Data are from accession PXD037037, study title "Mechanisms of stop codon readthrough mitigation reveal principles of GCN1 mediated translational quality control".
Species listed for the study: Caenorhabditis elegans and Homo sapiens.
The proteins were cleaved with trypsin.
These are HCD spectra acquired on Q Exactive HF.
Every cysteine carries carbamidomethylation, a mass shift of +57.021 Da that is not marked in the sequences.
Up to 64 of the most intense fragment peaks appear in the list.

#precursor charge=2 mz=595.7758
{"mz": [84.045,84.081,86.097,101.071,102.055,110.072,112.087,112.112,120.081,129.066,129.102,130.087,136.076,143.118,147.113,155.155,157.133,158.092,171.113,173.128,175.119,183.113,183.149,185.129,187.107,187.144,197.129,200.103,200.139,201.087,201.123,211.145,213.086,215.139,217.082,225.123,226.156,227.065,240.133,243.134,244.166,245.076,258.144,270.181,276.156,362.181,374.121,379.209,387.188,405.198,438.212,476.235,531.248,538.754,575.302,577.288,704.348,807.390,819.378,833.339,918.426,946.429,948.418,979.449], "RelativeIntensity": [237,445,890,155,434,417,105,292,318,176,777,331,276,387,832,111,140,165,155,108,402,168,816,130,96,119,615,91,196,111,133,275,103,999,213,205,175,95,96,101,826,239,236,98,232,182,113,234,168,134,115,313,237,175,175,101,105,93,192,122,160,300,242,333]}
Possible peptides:
#1 EIEDEVAEEK | high, 99%
Modifications: none
Chemical formula: C49H79N11O23
Precursor error: +1.7 ppm
Backbone bonds with an ion: 9 of 9
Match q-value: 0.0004
Species: Caenorhabditis elegans
Neutral mass: 1189.537 Da
Order not shown by the fragments: none
What each peak is:
84.045 immonium E-H2O
84.081 immonium K-NH3
86.097 immonium L/I
102.055 a1
129.102 y1-H2O
130.087 y1-NH3
147.113 y1
215.139 a2
225.123 b2-H2O
243.134 b2
258.144 y2-H2O
276.156 y2
374.121 internal EDE
387.188 y3-H2O
405.198 y3
476.235 y4
531.248 y9^2+
575.302 y5
704.348 y6
819.378 y7
948.418 y8